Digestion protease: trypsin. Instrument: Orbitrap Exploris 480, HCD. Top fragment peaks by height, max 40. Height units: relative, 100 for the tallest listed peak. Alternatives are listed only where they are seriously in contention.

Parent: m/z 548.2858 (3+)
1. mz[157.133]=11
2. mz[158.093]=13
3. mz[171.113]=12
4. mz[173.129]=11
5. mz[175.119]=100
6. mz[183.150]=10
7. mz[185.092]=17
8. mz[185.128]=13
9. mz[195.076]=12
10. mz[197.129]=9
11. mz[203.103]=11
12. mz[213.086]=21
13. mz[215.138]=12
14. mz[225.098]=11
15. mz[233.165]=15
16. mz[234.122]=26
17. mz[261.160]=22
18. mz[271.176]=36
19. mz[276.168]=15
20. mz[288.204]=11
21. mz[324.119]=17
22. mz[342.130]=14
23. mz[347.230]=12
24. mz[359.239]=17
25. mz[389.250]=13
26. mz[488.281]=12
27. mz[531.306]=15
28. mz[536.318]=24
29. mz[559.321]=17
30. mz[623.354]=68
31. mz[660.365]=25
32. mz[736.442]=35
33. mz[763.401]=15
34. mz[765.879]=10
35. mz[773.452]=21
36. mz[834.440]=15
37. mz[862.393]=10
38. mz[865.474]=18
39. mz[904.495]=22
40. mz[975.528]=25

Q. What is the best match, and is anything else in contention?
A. LGC[+57.0215]LSHAMLTAEAIR (prob. 99%)

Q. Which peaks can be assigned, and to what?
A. 158.093 (y1-NH3), 171.113 (b2), 175.119 (y1), 271.176 (y2-NH3), 288.204 (y2), 359.239 (y3), 488.281 (y4), 559.321 (y5), 660.365 (y6), 773.452 (y7), 904.495 (y8), 975.528 (y9)
Likely co-fragmented peptide: ETELSFLTR [z=2] - 276.168 (y2), 389.250 (y3), 536.318 (y4), 623.354 (y5), 865.474 (y7)